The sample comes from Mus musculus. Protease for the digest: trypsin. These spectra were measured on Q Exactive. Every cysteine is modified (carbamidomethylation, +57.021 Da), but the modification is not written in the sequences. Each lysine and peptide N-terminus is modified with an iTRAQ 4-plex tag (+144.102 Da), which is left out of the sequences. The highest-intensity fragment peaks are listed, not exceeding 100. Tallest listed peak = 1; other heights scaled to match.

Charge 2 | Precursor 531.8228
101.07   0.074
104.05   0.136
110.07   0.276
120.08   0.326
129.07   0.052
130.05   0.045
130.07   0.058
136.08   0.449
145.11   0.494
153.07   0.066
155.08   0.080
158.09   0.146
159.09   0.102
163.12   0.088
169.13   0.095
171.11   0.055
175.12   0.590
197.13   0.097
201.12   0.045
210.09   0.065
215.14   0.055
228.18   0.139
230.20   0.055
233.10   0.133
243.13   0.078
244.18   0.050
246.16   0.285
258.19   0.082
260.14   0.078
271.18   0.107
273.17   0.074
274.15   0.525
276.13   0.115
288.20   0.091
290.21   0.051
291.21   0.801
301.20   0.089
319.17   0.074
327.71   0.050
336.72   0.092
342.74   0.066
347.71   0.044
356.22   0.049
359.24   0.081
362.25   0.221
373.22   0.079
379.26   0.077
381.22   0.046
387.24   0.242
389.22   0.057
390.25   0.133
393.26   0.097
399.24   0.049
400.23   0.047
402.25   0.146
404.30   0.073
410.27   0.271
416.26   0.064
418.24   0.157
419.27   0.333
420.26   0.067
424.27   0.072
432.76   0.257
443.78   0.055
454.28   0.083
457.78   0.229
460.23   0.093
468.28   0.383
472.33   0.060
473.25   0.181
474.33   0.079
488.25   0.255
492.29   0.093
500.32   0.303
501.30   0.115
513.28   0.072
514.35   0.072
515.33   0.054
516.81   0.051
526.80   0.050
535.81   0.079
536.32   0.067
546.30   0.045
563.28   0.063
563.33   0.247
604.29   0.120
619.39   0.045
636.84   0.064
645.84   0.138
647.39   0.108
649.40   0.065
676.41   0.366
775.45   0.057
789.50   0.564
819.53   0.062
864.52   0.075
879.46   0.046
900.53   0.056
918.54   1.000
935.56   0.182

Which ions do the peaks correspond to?
| m/z | ion |
|---|---|
| 101.07 | imm(Q) |
| 120.08 | imm(F) |
| 145.11 | cleaved tag |
| 158.09 | y1-NH3 |
| 175.12 | y1 |
| 246.16 | a1 |
| 271.18 | y2-NH3 |
| 274.15 | b1 |
| 288.20 | y2 |
| 359.24 | a2 |
| 387.24 | b2 |
| 389.22 | int. LFQ |
| 399.24 | y3-NH3 |
| 416.26 | y3 |
| 472.33 | a3 |
| 500.32 | b3 |
| 546.30 | y4-NH3 |
| 563.33 | y4 |
| 619.39 | a4 |
| 647.39 | b4 |
| 676.41 | y5 |
| 775.45 | b5 |
| 789.50 | y6 |

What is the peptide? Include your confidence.
- EILFQLR | almost certain, 99%